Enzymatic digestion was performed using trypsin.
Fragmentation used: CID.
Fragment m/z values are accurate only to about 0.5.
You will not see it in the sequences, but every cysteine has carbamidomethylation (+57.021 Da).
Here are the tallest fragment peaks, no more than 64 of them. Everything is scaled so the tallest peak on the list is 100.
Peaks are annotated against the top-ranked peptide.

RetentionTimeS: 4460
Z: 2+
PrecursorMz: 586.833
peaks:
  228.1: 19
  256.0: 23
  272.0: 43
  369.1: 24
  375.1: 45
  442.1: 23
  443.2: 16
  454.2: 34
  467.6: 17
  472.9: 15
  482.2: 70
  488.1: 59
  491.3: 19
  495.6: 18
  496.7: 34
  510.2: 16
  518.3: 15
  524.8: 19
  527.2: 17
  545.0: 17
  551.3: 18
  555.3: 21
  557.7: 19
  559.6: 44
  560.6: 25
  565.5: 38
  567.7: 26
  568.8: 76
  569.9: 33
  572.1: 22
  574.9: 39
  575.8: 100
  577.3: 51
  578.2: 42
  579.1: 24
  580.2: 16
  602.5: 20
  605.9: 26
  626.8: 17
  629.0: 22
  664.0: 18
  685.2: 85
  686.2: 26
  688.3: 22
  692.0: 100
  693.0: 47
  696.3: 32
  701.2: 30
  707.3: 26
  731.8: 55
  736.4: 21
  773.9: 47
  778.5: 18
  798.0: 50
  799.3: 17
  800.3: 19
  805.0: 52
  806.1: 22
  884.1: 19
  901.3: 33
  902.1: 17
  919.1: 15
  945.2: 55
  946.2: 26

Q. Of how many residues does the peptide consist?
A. It has 10 residues.

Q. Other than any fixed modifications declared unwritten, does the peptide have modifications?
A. No, none.

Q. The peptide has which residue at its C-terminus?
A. Arginine (R)

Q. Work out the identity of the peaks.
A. y2 +PR at 272.0, y4 +GL at 442.1, y6 +GW at 685.2, y8 +FL at 945.2, b3 +NLF at 375.1, b4 +L at 488.1, b5 +G at 545.0, b8 +WGL at 901.3, y6+i at 686.2, b8+i at 902.1, y8+i at 946.2

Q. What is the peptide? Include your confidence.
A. NLFLGWGLPR
Reliability: fairly high

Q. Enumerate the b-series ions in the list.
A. b3, b4, b5 and b8.

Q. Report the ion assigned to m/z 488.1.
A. The peak at m/z 488.1 is assigned to b4, which represents the first 4 residues (NLFL), charge 1+.

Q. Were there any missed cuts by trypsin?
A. There are none.